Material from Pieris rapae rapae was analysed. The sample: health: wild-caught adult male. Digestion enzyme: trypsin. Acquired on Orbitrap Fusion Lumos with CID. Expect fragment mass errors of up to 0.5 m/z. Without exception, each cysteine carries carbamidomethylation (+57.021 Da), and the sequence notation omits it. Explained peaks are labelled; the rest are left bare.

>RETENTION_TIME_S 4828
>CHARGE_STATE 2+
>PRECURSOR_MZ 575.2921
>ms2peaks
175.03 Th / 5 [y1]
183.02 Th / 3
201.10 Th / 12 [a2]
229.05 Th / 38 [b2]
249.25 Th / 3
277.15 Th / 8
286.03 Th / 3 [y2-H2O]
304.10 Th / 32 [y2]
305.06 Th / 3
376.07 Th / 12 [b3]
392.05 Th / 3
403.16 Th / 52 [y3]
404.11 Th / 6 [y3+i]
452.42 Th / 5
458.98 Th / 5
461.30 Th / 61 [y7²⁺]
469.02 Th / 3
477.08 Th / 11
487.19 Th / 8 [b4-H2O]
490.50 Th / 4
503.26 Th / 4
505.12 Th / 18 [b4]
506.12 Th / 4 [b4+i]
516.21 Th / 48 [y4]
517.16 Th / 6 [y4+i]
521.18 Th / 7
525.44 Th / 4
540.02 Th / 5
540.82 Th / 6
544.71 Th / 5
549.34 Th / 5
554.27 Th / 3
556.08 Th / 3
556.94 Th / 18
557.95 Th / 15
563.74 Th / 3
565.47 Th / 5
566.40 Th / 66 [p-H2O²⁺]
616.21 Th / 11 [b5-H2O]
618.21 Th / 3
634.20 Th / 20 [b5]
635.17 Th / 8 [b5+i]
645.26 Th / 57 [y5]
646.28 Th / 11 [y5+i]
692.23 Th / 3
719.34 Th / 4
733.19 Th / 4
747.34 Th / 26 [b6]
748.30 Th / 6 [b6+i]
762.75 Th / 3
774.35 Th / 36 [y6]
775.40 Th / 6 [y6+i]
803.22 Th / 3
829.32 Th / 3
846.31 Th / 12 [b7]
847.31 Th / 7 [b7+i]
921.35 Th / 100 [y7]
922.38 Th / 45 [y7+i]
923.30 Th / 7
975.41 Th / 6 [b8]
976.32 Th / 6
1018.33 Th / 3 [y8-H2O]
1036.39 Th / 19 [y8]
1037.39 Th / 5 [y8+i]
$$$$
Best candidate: IDFEELVER
Conf.: very strong
Theoretical neutral mass: 1148.5714 Da
Precursor error: -1.5 ppm
Matched intensity: 82%
Cleavages seen: 8 of 8
Protein match: Uncharacterized protein (PMACD_LOCUS12859, A0A821W2E9)
Order not fixed by the main ion series: none